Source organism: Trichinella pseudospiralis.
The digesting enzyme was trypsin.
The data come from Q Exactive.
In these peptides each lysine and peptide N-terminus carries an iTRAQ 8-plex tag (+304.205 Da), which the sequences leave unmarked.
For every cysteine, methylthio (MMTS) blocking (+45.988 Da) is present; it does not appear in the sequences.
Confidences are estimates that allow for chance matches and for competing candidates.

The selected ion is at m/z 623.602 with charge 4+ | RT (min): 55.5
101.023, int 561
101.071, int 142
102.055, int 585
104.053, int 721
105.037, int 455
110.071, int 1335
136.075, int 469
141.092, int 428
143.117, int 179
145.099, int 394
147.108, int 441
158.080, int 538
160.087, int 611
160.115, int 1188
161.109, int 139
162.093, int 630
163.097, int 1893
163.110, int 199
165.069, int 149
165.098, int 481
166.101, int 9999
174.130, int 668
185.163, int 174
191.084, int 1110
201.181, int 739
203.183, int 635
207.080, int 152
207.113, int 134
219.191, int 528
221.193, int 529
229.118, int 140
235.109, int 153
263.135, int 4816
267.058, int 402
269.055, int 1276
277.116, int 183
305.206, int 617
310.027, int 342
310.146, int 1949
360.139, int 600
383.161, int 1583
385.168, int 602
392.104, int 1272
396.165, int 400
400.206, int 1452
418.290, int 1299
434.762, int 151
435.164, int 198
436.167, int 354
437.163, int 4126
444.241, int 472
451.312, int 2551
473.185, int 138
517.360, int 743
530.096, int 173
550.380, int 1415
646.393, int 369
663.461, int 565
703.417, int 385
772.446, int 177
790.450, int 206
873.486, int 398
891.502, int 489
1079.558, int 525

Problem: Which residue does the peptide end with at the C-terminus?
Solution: Lysine, i.e. K.

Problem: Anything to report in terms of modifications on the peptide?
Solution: None to report.

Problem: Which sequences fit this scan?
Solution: IVEGSTMGISSSFEVLVK
Conf.: 99%

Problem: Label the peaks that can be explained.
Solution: imm(E) = 102.055; imm(M) = 104.053; cleaved tag = 305.206; b1 = 418.290; y1 = 451.312; b2 = 517.360; y2 = 550.380; b3 = 646.393; y3 = 663.461; b4 = 703.417; b5-H2O = 772.446; b5 = 790.450; b6-H2O = 873.486; b6 = 891.502; b8 = 1079.558